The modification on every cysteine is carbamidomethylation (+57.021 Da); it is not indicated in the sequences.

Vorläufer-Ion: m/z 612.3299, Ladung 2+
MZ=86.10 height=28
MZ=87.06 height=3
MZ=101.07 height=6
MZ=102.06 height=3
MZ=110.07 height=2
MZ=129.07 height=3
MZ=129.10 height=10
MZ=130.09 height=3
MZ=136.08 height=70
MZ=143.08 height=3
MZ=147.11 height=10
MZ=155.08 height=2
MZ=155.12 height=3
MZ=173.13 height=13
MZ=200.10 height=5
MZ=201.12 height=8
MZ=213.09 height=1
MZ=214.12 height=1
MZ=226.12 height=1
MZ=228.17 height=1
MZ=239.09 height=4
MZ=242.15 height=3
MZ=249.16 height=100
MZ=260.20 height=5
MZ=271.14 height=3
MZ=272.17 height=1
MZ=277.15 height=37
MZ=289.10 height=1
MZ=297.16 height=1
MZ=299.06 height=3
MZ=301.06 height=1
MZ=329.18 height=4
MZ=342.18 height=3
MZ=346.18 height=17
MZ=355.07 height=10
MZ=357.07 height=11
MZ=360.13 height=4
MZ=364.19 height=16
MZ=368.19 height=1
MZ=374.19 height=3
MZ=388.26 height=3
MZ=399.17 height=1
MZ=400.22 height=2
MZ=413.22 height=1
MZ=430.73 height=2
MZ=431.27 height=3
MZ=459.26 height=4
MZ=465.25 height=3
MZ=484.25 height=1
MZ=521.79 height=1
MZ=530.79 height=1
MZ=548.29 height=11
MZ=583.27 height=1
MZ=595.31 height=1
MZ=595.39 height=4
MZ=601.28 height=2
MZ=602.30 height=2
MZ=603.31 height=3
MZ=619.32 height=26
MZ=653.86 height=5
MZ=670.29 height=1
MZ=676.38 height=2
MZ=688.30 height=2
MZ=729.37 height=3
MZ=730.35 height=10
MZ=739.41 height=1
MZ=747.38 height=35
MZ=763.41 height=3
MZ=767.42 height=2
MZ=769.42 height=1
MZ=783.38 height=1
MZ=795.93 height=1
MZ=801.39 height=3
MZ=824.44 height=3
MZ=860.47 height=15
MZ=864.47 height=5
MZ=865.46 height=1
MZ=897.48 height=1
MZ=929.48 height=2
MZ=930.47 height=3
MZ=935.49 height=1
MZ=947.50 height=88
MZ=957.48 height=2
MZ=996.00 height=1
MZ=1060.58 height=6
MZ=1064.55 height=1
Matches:
#1 YLSIQACQIK (0.90)
Modifications: only the fixed ones; Precursor mass error: +5.9 ppm; Share of listed intensity explained: 82%; Backbone bonds with an ion: 9 of 9; Protein: Leucine-rich repeat and calponin homology domain-containing protein 1 (LRCH1, Q9Y2L9); Organism: Homo sapiens; Observed mass: 1222.645 Da; Stretches of unproven order: none
Explained peaks: 249.16 (a2), 947.50 (y8), 136.08 (imm. Y), 277.15 (b2), 747.38 (y6), 86.10 (imm. L/I), 619.32 (y5), 346.18 (b3-H2O), 364.19 (b3), 860.47 (y7), 173.13 (internal LS-CO), 548.29 (y4), 147.11 (y1), 730.35 (y6-NH3), 129.10 (y1-H2O), 201.12 (internal LS), 1060.58 (y9), 101.07 (imm. Q), 260.20 (y2), 200.10 (internal QA), 459.26 (b4-H2O), 329.18 (internal SIQ), 360.13 (internal QAC), 130.09 (y1-NH3), 388.26 (y3), 930.47 (y8-NH3), 603.31 (parent-H2O^2), 465.25 (y8-H2O^2), 242.15 (internal IQ), 374.19 (y6^2), 430.73 (y7^2), 602.30 (y5-NH3), 400.22 (internal SIQA), 289.10 (internal CQ), 530.79 (y9^2), 521.79 (y9-H2O^2)

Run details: Sample organism: Homo sapiens. The sample: strain: U2OS; treatment: hydroxyurea; time: 24 h; extract: His10-SUMO-2 conjugate purification (denaturing). Enzyme: trypsin. Fragmentation was carried out by HCD.